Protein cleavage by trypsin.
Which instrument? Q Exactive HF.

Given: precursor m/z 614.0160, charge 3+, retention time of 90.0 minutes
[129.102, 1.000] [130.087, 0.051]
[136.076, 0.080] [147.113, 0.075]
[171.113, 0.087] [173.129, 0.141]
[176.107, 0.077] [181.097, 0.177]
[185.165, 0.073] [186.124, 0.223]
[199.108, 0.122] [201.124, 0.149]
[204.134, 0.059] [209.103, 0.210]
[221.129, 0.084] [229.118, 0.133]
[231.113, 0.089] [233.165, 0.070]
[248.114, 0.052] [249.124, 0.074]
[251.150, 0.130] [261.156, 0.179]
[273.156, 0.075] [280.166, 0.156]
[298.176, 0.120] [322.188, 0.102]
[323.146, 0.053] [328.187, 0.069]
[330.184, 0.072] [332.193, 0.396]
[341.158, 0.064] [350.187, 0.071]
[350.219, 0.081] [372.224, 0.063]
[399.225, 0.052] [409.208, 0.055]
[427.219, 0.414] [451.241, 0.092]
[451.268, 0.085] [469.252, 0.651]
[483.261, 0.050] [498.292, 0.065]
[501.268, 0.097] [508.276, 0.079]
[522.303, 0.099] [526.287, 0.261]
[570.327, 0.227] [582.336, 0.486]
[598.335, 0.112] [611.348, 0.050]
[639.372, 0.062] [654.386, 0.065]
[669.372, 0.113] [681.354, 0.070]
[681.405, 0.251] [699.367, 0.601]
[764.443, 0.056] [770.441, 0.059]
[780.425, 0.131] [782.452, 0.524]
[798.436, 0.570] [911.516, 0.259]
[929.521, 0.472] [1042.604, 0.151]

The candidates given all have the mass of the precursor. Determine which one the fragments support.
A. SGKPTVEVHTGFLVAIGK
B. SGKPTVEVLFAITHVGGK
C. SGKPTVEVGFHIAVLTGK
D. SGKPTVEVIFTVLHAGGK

It is D, SGKPTVEVIFTVLHAGGK. Matched b and y ions by option: 8 for A, 13 for B, 8 for C and 16 for D.

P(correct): 0.99
Assigned peaks: y1-H2O (129.102), y5 (469.252), b7 (699.367), b8 (798.436), y8 (782.452), y6 (582.336), y9 (929.521), internal PTVE (427.219), y4 (332.193), internal PTVEV (526.287), b9 (911.516), y7 (681.405), b6 (570.327), y2-H2O (186.124), internal HA (209.103), y3 (261.156), internal PT-H2O (181.097), internal PTV-H2O (280.166), y10 (1042.604), internal TV (201.124), internal TV-CO (173.129), internal VE (229.118), b8-H2O (780.425), internal LH (251.150), internal PT (199.108), internal PTV (298.176), internal LHA (322.188), internal FT-H2O (231.113), internal PT-CO (171.113), internal TVLH (451.268), internal FT-CO (221.129), internal VLH (350.219), y1 (147.113), b3 (273.156), internal FT (249.124), b7^2+ (350.187), b7-H2O (681.354), internal VEV (328.187), internal PTVEVI (639.372), y2 (204.134), a8 (770.441), y8-H2O (764.443), internal HAGG (323.146), y1-NH3 (130.087)